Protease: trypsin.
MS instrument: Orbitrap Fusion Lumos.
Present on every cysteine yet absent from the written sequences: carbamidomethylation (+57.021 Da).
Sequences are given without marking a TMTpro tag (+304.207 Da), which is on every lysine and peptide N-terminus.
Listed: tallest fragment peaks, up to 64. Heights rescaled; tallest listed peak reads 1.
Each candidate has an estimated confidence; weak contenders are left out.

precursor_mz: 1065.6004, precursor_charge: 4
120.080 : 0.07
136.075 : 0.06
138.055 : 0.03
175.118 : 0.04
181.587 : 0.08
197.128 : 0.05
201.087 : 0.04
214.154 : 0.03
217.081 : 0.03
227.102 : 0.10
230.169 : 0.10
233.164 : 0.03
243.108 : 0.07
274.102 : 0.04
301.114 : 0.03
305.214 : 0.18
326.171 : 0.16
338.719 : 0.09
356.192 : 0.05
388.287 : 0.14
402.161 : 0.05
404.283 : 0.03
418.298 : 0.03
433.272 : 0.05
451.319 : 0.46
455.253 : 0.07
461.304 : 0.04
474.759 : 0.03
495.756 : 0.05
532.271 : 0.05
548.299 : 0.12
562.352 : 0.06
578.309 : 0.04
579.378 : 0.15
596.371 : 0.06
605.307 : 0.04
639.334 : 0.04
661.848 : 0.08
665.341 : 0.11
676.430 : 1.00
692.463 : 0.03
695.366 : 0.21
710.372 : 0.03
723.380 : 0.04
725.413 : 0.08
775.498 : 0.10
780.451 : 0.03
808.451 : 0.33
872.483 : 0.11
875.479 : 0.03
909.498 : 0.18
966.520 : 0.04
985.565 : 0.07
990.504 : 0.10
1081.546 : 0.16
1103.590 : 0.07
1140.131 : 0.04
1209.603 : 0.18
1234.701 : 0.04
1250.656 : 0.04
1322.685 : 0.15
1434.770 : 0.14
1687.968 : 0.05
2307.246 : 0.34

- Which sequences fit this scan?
  QDFLTGDQLLFEYKPEVIAEALNQLVPQK
Confidence: 99%

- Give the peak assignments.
  immonium F: 120.080
immonium Y: 136.075
int. VP: 197.128
int. AE: 201.087
int. PE: 227.102
int. NQ: 243.108
int. TGD: 274.102
int. GDQ: 301.114
tag ion: 305.214
int. PEV: 326.171
y3++: 338.719
int. LNQ: 356.192
int. TGDQ: 402.161
b1: 433.272
y1: 451.319
b2: 548.299
y2-NH3: 562.352
y2: 579.378
int. YK: 596.371
int. PEVIAE: 639.334
y3: 676.430
b3: 695.366
int. EYK: 725.413
y4: 775.498
a4: 780.451
b4: 808.451
int. FEYK: 872.483
b5: 909.498
b6: 966.520
b7: 1081.546
b8: 1209.603
b9: 1322.685
b14: 2307.246

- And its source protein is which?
  Nardilysin (Nrdc, Q8BHG1), residues 589 to 617.

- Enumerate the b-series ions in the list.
  b1, b2, b3, b4, b5, b6, b7, b8, b9 and b14.

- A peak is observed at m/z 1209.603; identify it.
  m/z 1209.603 represents b8, namely the first 8 residues (QDFLTGDQ), charge 1+.